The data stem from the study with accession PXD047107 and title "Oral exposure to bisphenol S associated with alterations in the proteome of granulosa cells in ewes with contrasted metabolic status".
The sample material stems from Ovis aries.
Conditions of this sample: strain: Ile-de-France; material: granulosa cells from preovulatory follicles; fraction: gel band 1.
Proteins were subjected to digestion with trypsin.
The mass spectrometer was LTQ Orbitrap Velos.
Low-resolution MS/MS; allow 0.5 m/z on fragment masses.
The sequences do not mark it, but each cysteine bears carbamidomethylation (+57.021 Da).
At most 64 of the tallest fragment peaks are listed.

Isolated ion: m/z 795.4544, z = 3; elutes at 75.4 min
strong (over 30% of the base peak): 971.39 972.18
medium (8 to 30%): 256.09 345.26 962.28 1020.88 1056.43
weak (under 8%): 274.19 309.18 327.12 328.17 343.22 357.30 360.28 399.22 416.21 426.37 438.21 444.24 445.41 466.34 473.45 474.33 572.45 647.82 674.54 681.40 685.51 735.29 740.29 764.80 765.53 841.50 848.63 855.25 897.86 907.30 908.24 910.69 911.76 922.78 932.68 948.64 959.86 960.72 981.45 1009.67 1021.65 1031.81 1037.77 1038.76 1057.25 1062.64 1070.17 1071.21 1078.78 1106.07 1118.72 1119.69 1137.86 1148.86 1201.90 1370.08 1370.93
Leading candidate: SSVAVPYVIVPLKVGLHEVEVK, carrying a sodium ion in place of a proton (+21.982 Da) at an undetermined site
Chance of being right: 0.90
Runners-up: none found
Fragment assignments: y8 = 932.68, y9 +V = 1031.81, y12 +PLK = 1370.08, y12²⁺ = 685.51, y16²⁺ = 922.78, y17²⁺ +P = 971.39, y18²⁺ +V = 1020.88, y19²⁺ +A = 1056.43, b3 +SSV = 274.19, b4 +A = 345.26, b5 +V = 444.24, b20²⁺ = 1070.17, y3-H2O = 357.30, y17-H2O²⁺ = 962.28, b3-H2O = 256.09, b5-H2O = 426.37, b5 13C = 445.41, y12 13C = 1370.93